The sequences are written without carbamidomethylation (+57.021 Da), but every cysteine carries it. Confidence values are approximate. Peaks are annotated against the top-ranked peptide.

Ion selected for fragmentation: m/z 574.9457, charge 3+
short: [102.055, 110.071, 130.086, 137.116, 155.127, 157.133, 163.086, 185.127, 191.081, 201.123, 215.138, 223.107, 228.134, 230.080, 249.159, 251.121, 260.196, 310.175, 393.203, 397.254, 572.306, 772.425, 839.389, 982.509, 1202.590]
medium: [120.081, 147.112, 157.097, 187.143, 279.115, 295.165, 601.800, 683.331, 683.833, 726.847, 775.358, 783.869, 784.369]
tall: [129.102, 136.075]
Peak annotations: y1 +K (147.112), y2 +I (260.196), y3 +H (397.254), y8 (982.509), y10 +GY (1202.590), y10 2+ (601.800), y11 2+ +Y (683.331), y12 2+ +S (726.847), y13 2+ +N (783.869), b1 +(carb)-I (157.097), y1-NH3 (130.086), y13-NH3 2+ (775.358), a1 (129.102), immonium H (110.071), immonium Y (136.075), y11 2+ iso1 (683.833), y13 2+ iso1 (784.369)
Leading candidate: (carb)-INSYGYGDHYIHIK (firm)
Formula: C79H111N21O23 | Precursor error: -0.5 ppm | Share of listed intensity explained: 60% | Protein: DnaJ homolog subfamily A member 3, mitochondrial (DNAJA3, Q96EY1) | Residues: 396-409 | Taxon: Homo sapiens | Precursor neutral mass: 1721.815 Da | Residues whose order the peaks leave open: G5-Y6, G7-I11

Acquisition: The sample was obtained from Homo sapiens. Recorded for this sample: material: cells; strain: 143B.TK- and its rho0 derivative (mixed); method: SILAC labelling, Q Exactive; silac mix: rho0 cells versus parental 143B.TK- cells; fraction: pH 8. Proteolysis was carried out with trypsin. Note that fragmentation was by HCD.